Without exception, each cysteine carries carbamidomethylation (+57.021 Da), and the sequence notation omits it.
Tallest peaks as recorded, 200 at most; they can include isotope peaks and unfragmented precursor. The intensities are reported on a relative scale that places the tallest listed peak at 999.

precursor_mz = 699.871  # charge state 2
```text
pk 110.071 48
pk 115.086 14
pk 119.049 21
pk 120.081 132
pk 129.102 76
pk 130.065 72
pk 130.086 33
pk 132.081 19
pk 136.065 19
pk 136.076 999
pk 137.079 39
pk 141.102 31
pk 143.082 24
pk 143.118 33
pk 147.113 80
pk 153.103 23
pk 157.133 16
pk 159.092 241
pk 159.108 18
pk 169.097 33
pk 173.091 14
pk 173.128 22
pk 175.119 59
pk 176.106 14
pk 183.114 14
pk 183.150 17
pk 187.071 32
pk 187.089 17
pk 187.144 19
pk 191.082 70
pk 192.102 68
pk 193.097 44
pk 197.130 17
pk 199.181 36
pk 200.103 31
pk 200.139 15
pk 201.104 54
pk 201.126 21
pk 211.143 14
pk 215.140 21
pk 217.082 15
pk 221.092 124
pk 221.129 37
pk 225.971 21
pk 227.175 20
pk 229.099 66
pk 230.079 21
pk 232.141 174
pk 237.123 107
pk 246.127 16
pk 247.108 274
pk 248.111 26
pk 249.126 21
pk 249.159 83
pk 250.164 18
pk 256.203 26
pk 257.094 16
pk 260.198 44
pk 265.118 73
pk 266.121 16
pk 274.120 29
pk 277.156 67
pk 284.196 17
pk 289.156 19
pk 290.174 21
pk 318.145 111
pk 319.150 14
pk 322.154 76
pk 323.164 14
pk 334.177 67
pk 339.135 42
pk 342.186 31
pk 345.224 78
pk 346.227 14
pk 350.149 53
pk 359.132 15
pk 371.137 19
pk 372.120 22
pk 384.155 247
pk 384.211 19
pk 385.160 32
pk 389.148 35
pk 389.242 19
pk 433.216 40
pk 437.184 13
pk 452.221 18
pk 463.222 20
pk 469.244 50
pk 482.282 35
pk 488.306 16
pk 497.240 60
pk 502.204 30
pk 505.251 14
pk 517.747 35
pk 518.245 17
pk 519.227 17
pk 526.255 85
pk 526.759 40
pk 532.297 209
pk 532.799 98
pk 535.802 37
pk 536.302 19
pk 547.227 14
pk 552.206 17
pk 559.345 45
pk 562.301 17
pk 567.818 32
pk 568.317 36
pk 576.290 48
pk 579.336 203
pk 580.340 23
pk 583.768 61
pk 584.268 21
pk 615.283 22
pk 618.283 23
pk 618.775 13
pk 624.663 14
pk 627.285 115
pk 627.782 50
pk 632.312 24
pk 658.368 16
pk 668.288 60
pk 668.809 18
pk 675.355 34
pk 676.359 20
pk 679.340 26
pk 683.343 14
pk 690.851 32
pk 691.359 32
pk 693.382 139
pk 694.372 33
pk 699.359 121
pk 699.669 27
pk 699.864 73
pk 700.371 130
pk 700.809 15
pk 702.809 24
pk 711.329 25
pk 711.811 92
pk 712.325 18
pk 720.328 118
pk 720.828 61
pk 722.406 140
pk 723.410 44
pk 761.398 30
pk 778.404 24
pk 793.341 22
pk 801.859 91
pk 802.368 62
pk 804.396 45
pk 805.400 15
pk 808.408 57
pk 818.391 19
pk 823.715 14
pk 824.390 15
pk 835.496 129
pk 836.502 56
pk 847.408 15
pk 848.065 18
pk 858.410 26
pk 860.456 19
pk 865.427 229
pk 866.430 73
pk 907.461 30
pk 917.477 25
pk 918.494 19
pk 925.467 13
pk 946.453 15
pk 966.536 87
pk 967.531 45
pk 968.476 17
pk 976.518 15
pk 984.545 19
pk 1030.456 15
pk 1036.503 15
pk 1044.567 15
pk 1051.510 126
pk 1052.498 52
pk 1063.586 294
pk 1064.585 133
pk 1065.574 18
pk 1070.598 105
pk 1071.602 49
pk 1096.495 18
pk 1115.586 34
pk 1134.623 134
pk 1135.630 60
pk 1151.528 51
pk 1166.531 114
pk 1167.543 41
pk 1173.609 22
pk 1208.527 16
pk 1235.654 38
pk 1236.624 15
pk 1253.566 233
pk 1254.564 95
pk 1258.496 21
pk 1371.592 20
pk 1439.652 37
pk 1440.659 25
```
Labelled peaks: 147.11 = y1 +K, 260.20 = y2 +L, 389.24 = y3 +E, 488.31 = y4 +V, 559.35 = y5 +A, 722.41 = y6 +Y, 835.50 = y7 +I, 966.54 = y8 +M, 1063.59 = y9 +P, 532.30 = y9++, 1134.62 = y10 +A, 567.82 = y10++, 1235.65 = y11 +T, 265.12 = b2 +YT, 433.22 = b4 +AP, 129.10 = y1-H2O, 130.09 = y1-NH3, 247.11 = b2-H2O, 318.15 = b3-H2O, 237.12 = a2, 691.36 = parent-NH3++, 334.18 = int(YAV), 342.19 = int(PMI), 463.22 = int(YAVE), 505.25 = int(PMIY), 675.36 = int(PMIYAV), 136.08 = Y immonium, 137.08 = Y immonium iso1, 248.11 = b2-H2O iso1, 266.12 = b2 iso1, 319.15 = b3-H2O iso1, 532.80 = y9++ iso1, 568.32 = y10++ iso1, 676.36 = int(PMIYAV) iso1, 723.41 = y6 iso1, 836.50 = y7 iso1, 967.53 = y8 iso1, 1064.59 = y9 iso1, 1135.63 = y10 iso1
Proposed sequence: YTAPMIYAVELK, probability 99%
PTMs: none
Chemical formula: C66H103N13O18S
Monoisotopic mass: 1397.7265 Da
Bond coverage: 11 of 11
Neutral mass: 1397.727 Da
Further peaks fit a co-eluting peptide: YGYLYWSDWGDNPHIGR, 3+, precursor 700.32. Ions: 175.12 = y1, 221.09 = b2, 232.14 = y2, 345.22 = y3, 384.16 = b3, 482.28 = y4, 497.24 = b4, 579.34 = y5, 693.38 = y6, 808.41 = y7, 865.43 = y8, 1051.51 = y9, 1166.53 = y10, 1253.57 = y11, 1439.65 = y12

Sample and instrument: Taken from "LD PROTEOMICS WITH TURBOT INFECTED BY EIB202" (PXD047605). The sample analysed here came from Scophthalmus maximus. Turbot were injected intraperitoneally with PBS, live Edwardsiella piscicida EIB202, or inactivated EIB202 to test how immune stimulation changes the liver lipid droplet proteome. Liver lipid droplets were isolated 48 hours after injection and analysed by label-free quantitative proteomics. Experimental condition: material: liver lipid droplets; time: 48 hours post-injection; treatment: PBS injection (control). Digestion enzyme: trypsin. The measurements used Q Exactive HF as the mass spectrometer and HCD for fragmentation.